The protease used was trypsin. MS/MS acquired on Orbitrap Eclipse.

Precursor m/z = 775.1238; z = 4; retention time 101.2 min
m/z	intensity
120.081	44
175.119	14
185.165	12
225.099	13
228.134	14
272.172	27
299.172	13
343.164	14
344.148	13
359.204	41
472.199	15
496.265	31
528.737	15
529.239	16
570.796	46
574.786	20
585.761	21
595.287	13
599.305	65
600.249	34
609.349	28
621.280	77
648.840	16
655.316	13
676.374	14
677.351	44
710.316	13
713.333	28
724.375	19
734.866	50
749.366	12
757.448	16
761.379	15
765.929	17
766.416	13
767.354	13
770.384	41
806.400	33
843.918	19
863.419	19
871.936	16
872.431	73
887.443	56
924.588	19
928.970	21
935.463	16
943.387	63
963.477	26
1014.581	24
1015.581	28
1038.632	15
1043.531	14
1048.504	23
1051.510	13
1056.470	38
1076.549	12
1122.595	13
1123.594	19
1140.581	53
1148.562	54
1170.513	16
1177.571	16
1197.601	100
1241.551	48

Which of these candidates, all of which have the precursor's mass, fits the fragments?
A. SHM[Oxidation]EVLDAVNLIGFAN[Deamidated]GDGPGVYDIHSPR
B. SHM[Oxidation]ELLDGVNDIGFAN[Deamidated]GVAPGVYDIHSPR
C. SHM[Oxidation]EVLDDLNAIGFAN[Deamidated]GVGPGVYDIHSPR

C fits best.

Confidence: near certain, 99%
Fragment annotation:
* 1197.601 = y11
* 621.280 = b11 2+
* 872.431 = y17 2+
* 599.305 = y11 2+
* 943.387 = b8
* 887.443 = y7
* 1140.581 = y10
* 734.866 = y14 2+
* 1241.551 = b11
* 570.796 = y10 2+
* 120.081 = Imm-F
* 677.351 = y13 2+
* 359.204 = y3
* 770.384 = y15 2+
* 1056.470 = b9
* 600.249 = b5
* 496.265 = y4
* 713.333 = b6
* 609.349 = y5
* 272.172 = y2
* 585.761 = b10 2+
* 928.970 = y18 2+
* 843.918 = y16 2+
* 863.419 = y17-H2O 2+
* 724.375 = y6
* 529.239 = internal YDIH
* 648.840 = y12 2+
* 1170.513 = b10
* 761.379 = y15-H2O 2+
* 472.199 = b8 2+
* 528.737 = b9 2+
* 1043.531 = y9
* 343.164 = internal DLN
* 228.134 = internal LN
* 175.119 = y1
* 344.148 = internal LDD
* 225.099 = b2
* 299.172 = internal LNA